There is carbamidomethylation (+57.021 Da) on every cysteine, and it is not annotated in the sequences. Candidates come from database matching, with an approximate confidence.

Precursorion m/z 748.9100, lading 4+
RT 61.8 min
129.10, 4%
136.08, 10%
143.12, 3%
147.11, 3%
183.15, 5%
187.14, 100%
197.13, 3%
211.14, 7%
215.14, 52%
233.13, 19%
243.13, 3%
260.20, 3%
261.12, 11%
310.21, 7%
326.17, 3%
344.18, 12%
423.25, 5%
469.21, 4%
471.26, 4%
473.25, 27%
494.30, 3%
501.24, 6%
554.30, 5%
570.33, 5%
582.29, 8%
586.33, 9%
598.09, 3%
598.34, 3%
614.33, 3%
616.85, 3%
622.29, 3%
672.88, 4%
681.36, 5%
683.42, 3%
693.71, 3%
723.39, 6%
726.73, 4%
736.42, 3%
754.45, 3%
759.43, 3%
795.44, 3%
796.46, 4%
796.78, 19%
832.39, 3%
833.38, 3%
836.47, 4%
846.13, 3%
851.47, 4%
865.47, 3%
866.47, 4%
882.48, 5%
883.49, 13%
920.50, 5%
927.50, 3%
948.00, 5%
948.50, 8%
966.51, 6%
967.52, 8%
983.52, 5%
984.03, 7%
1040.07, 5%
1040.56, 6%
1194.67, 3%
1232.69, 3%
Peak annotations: y_6 = 586.33 | y_8 = 836.47 | y_17^2 = 948.50 | y_18^2 = 984.03 | y_19^2 = 1040.56 | y_23^3 = 851.47 | b_2 = 215.14 | b_3 = 344.18 | b_24^3 = 883.49 | y_5-H2O = 471.26 | b_2-H2O = 197.13 | b_3-H2O = 326.17 | a_2 = 187.14 | internal-PL-CO = 183.15 | internal-PL = 211.14 | internal-PY-CO = 233.13 | internal-LE = 243.13 | internal-PY = 261.12 | internal-PLV = 310.21 | internal-PYPLV = 570.33 | internal-PYPLVI = 683.42 | immonium Y = 136.08
Best hit: TLEPYPLVIAGEHNIPWLLHLPGSGRL
ID confidence: 0.90
Mods: none | Theoretical neutral mass: 2991.6334 Da | Precursor mass error: -7.5 ppm | Matched intensity: 59% | Bonds covered: 9 of 26 | Protein: Gamma-glutamylaminecyclotransferase (GGACT, Q9BVM4) | Location: 36-62 | Taxon: Homo sapiens | Neutral mass: 2991.611 Da | Stretches of unproven order: T1-L2, Y5-V8, G11-L19, H20-L21, P22-S24, G25-L27

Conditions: The sample was prepared from Homo sapiens. Spectra were acquired by HCD fragmentation.